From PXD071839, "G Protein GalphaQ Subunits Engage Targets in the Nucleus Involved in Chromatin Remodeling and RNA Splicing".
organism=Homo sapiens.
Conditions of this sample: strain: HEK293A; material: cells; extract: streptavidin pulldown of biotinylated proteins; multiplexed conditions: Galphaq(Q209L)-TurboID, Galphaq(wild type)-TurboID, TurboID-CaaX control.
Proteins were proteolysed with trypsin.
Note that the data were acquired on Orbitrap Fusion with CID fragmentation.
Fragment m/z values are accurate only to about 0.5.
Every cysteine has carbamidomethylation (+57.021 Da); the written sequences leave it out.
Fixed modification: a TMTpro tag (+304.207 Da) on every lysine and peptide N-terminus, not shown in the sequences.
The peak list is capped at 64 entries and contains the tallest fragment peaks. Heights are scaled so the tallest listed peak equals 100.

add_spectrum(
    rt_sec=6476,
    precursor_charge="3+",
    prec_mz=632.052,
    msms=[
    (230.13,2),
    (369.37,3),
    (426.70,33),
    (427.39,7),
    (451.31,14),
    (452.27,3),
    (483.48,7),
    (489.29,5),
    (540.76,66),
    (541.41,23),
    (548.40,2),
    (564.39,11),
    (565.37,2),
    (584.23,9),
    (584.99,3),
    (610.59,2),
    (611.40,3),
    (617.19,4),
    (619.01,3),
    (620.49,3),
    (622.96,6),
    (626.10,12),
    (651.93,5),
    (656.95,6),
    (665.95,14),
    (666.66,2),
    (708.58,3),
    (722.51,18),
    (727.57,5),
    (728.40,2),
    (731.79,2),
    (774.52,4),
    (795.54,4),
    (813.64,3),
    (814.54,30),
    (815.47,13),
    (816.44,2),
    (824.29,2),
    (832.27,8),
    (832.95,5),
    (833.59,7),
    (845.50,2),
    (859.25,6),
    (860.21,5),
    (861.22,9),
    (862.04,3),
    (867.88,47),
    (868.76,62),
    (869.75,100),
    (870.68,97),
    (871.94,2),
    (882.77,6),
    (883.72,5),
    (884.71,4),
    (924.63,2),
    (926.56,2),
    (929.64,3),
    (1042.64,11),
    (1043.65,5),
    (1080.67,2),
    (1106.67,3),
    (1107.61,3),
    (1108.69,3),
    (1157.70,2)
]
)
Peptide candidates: {"KDLDSYLK": "secure, 99%"}
Elemental formula: C68[13C]21H147N13[15N]6O24; Explained intensity: 35%; Cleavages seen: 7 of 7; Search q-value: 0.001; Species: Homo sapiens
Peak labels:
| m/z | ion |
|---|---|
| 369.37 | b1(2+) |
| 426.70 | b2(2+) |
| 451.31 | y1 |
| 452.27 | y1 iso1 |
| 540.76 | b4(2+) |
| 564.39 | y2 |
| 565.37 | y2 iso1 |
| 584.23 | b5(2+) |
| 626.10 | prec-H2O(3+) |
| 665.95 | b6(2+) |
| 722.51 | b7(2+) |
| 727.57 | y3 |
| 728.40 | y3 iso1 |
| 814.54 | y4 |
| 815.47 | y4 iso1 |
| 929.64 | y5 |
| 1042.64 | y6 |
| 1043.65 | y6 iso1 |
| 1080.67 | b4 |
| 1157.70 | y7 |